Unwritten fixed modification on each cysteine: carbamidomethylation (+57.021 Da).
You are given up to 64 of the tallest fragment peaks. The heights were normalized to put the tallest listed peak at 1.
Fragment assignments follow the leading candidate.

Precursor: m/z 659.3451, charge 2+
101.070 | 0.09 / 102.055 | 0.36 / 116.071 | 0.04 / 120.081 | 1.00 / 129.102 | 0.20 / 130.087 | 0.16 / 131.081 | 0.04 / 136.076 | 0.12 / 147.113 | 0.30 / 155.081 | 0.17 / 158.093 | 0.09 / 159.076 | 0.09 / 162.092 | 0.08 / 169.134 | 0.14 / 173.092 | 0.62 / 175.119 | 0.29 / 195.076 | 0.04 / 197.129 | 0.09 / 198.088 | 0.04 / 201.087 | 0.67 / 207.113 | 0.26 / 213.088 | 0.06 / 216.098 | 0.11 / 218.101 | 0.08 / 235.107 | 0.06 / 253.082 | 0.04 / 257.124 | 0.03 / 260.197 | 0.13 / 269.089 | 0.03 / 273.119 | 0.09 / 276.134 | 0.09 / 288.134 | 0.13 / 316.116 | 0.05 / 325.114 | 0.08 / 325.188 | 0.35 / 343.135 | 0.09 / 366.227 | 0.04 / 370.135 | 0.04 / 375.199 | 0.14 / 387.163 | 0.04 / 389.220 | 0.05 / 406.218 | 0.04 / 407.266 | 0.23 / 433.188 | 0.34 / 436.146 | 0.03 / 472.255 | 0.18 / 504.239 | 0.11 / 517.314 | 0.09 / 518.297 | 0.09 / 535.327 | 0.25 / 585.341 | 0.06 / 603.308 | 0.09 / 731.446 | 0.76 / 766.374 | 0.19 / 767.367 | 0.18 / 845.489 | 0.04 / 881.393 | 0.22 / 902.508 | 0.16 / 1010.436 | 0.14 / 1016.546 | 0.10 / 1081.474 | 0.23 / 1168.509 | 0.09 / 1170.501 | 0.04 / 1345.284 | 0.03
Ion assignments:
  147.11 y1 +K
  260.20 y2 +L
  407.27 y3 +F
  535.33 y4 +Q
  731.45 y6 +PV
  366.23 y6(2+)
  845.49 y7 +N
  902.51 y8 +G
  1016.55 y9 +N
  201.09 b2 +AE
  129.10 y1-18
  130.09 y1-17
  517.31 y4-18
  518.30 y4-17
  173.09 a2
  169.13 PV-28 internal
  197.13 PV internal
  198.09 TN-18 internal
  216.10 TN internal
  273.12 TNG internal
  276.13 QF internal
  325.19 PVQ internal
  387.16 TNGN internal
  389.22 QFL internal
  472.26 PVQF internal
  585.34 PVQFL internal
  101.07 immonium Q
  102.06 immonium E
  120.08 immonium F
Assignment: AETNGNPVQFLK (99%)
Precursor error: +2.4 ppm
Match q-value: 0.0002
Order taken from the database: A1-E2, P7-V8
Further peaks fit a co-eluting peptide: FSAEDYVEAER/2 at m/z 658.29, with y1 175.12, b2 235.11, y3 375.20, y4 504.24, y5 603.31, y6 766.37, y9 1081.47, y10 1168.51

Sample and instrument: Sample details: organism: Treponema pedis; material: cell pellet. Proteolysis: trypsin. The data come from Q Exactive.